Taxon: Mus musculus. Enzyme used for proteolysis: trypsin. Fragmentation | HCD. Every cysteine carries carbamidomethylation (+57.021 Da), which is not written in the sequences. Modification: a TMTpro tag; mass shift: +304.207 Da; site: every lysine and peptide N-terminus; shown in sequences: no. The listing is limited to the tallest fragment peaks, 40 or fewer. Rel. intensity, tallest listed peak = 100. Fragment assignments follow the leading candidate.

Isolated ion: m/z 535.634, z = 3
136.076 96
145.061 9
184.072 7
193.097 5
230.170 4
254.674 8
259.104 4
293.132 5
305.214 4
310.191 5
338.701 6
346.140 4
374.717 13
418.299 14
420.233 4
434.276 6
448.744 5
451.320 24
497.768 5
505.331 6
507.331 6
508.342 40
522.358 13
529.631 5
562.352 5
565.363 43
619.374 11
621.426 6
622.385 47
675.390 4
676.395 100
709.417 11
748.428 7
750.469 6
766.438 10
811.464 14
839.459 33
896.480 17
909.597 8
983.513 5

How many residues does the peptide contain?
It has 12 residues.

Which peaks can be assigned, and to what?
451.320: y1 | 508.342: y2 | 254.674: y2(2+) | 565.363: y3 | 622.385: y4 | 709.417: y5 | 766.438: y6 | 418.299: b1 | 505.331: b2 | 562.352: b3 | 619.374: b4 | 676.395: b5 | 839.459: b6 | 896.480: b7 | 983.513: b8 | 748.428: y6-18 | 374.717: y6-18(2+) | 811.464: a6 | 529.631: parent-18(3+) | 145.061: internal SG | 259.104: internal SGGG | 136.076: imm. Y | 305.214: whole tag

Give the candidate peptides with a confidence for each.
  ISGGGYGSGGGK	secure

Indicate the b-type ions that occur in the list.
b1, b2, b3, b4, b5, b6, b7 and b8.

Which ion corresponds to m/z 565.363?
It is y3 at m/z 565.363: the last 3 residues (GGK), charge 1+.